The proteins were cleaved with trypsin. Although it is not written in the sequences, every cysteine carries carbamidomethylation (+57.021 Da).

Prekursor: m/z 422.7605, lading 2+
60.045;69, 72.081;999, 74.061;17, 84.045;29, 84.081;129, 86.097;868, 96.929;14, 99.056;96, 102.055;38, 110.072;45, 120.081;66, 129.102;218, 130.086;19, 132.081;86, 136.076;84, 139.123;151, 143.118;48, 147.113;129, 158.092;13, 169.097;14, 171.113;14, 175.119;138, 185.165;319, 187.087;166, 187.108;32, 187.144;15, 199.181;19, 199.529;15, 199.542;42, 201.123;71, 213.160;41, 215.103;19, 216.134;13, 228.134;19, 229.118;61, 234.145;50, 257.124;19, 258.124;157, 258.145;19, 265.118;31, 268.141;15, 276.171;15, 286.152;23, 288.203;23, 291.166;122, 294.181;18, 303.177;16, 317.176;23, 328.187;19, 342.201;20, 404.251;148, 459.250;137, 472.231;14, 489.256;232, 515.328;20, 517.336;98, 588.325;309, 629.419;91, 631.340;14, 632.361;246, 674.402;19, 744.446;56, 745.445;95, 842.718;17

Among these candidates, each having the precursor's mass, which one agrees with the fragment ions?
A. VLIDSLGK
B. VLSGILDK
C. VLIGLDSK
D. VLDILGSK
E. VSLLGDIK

D. b and y ions that find a matching peak: 5 for A, 4 for B, 5 for C, 9 for D and 3 for E.

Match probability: 99%
Peaks accounted for:
ion	m/z
y1 +K	147.11
y2 +S	234.15
y3 +G	291.17
y4 +L	404.25
y5 +I	517.34
y6 +D	632.36
y7 +L	745.45
b2 +VL	213.16
b3 +D	328.19
y1-H2O	129.10
y1-NH3	130.09
y2-H2O	216.13
a2	185.17
int(LG-CO)	143.12
int(LG)	171.11
int(LD-CO)	201.12
int(LD)	229.12
int(LGS)	258.15
int(LDI)	342.20
S immonium	60.05
V immonium	72.08
K-NH3 immonium	84.08
L/I immonium	86.10